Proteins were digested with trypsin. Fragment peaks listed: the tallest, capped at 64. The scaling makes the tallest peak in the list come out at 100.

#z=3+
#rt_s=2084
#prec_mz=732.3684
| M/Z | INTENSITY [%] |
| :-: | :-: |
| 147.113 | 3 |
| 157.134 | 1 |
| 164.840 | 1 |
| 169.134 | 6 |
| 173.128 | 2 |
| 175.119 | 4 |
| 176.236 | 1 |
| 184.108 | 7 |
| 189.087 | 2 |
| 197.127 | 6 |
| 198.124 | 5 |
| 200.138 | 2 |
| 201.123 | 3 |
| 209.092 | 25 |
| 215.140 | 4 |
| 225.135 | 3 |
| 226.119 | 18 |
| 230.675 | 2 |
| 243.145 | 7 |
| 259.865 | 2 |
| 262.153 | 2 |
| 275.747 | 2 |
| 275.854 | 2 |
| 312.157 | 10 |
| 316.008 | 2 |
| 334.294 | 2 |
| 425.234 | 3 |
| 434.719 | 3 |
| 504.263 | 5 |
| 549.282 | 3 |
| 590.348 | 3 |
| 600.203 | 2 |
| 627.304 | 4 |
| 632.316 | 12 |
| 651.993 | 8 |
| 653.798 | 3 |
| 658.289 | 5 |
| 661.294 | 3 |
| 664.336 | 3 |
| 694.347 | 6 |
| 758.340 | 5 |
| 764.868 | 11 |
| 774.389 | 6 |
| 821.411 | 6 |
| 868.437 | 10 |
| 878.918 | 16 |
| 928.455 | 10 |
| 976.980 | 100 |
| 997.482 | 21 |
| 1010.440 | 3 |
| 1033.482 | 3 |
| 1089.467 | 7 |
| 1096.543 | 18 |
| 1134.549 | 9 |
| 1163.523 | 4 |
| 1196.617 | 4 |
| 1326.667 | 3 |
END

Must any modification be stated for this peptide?
No, none.

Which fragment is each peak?
175.119 y1
262.153 y2
632.316 y5
868.437 y7
434.719 y7(2+)
997.482 y8
1096.543 y9
1326.667 y11
764.868 y13(2+)
821.411 y14(2+)
878.918 y15(2+)
928.455 y16(2+)
976.980 y17(2+)
243.145 b2
664.336 b12(2+)
225.135 b2-H2O
226.119 b2-NH3
169.134 internal PV-CO
173.128 internal LS-CO
197.127 internal PV
201.123 internal LS
312.157 internal PVD
627.304 internal PVDLSD

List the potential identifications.
NKPVDLSDMVVEHVQQNSR
Chance of being right: 99%
Lower-ranked matches: n/a

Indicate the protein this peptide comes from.
Proline-rich spliceosome-associated (PSP) family protein (At4g21660, A0A1P8B4Y6), residues 643 to 661 (shared; other genes: 2).

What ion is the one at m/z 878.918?
For m/z 878.918, the assignment is y15(2+): the last 15 residues (DLSDMVVEHVQQNSR), charge 2+.

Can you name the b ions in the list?
b2 and b12.